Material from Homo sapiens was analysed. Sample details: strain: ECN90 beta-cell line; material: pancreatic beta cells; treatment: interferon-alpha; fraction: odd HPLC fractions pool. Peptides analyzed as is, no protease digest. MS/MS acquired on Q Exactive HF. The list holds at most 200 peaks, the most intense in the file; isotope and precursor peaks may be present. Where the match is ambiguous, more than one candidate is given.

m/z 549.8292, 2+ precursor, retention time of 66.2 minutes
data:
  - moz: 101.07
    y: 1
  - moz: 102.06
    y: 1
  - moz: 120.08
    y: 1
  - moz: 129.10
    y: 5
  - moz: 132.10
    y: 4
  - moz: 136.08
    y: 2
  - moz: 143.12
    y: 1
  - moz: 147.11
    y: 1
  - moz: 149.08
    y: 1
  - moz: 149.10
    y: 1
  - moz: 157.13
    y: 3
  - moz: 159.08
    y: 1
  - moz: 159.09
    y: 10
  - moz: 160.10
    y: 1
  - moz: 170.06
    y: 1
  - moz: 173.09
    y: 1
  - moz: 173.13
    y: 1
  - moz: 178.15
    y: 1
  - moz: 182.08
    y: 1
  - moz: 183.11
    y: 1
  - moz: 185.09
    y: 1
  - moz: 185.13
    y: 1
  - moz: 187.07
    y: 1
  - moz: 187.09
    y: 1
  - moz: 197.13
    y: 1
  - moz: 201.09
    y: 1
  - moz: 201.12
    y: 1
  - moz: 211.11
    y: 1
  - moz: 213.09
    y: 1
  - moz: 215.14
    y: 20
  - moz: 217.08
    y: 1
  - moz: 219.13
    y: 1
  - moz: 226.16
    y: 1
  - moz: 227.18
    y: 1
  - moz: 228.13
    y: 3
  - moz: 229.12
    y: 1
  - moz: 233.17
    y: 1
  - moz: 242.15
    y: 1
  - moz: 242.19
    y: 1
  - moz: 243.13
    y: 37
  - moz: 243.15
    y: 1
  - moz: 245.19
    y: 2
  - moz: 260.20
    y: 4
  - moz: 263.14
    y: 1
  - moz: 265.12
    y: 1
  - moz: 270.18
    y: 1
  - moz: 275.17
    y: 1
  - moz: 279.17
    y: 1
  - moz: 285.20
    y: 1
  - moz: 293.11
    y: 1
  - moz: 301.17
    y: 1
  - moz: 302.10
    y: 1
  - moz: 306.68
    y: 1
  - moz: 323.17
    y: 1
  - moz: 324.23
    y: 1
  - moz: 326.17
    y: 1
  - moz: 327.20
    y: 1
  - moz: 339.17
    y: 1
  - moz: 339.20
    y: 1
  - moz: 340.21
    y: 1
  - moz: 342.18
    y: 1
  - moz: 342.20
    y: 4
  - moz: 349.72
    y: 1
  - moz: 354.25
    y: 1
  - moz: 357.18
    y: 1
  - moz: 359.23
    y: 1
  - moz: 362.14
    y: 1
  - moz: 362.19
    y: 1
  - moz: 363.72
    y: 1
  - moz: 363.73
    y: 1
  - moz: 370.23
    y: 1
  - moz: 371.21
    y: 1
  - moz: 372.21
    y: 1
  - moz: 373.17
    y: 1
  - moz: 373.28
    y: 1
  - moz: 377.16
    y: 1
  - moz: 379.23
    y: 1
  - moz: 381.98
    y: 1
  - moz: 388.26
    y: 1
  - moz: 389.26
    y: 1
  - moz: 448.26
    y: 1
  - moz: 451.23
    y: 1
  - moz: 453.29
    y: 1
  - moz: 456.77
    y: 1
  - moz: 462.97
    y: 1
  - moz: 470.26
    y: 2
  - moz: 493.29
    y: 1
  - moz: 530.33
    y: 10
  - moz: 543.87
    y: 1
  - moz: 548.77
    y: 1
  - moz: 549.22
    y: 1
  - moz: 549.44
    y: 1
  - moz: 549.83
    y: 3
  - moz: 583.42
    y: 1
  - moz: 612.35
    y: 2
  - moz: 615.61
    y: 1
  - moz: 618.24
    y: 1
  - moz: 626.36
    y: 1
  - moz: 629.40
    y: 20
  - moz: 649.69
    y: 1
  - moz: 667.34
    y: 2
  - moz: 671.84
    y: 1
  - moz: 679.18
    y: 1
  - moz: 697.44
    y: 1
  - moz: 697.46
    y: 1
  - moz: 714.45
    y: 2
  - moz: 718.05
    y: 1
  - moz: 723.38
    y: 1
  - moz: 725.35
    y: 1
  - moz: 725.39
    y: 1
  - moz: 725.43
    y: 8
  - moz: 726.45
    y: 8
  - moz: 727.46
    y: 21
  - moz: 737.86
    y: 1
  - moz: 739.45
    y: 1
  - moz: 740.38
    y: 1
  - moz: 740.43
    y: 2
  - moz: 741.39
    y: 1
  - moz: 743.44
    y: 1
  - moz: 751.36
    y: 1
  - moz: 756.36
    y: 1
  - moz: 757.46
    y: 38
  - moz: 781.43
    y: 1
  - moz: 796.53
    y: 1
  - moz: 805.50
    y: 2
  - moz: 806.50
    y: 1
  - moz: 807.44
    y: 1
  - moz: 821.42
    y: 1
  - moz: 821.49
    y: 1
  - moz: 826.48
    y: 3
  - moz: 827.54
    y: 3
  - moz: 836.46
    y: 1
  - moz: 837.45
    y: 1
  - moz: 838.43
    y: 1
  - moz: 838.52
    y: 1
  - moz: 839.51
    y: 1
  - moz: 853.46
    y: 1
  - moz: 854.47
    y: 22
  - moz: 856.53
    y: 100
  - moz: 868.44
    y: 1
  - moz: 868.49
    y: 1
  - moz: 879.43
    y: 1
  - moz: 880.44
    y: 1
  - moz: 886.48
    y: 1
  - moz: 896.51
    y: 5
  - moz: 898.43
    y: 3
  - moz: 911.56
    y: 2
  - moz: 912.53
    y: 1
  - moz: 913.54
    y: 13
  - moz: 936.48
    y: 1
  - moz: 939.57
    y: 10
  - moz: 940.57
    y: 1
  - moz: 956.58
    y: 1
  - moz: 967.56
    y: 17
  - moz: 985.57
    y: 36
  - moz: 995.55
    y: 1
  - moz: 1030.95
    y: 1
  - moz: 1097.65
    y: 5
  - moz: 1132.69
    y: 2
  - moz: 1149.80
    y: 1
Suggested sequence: IEVQVRELI
Assignment confidence: almost certain, 99%
Calculated monoisotopic mass: 1097.6445 Da | Share of listed intensity explained: 70% | From protein: Protein mono-ADP-ribosyltransferase PARP14 (PARP14, Q460N5) | Residues: 445-453 | Organism: Homo sapiens | Stretches of unproven order: none
Marked peaks: 856.53 [y7], 757.46 [y6], 243.13 [b2], 985.57 [y8], 854.47 [b7], 629.40 [y5], 215.14 [a2], 967.56 [b8], 939.57 [a8], 530.33 [y4], 725.43 [b6], 342.20 [b3], 132.10 [y1], 228.13 [int(VQ)], 549.83 [parent 2+], 826.48 [a7], 740.43 [y6-NH3], 470.26 [b4], 245.19 [y2], 201.12 [int(EV-CO)], 838.52 [y7-H2O], 697.44 [a6], 739.45 [y6-H2O], 370.23 [y6-H2O 2+], 339.17 [int(EVQ-H2O)], 211.11 [int(EV-H2O)], 102.06 [immonium E], 836.46 [b7-H2O], 229.12 [int(EV)], 837.45 [b7-NH3], 357.18 [int(EVQ)], 379.23 [y6 2+], 493.29 [y8 2+], 839.51 [y7-NH3], 327.20 [int(VQV)], 227.18 [y2-H2O], 101.07 [immonium Q], 940.57 [a8 iso1]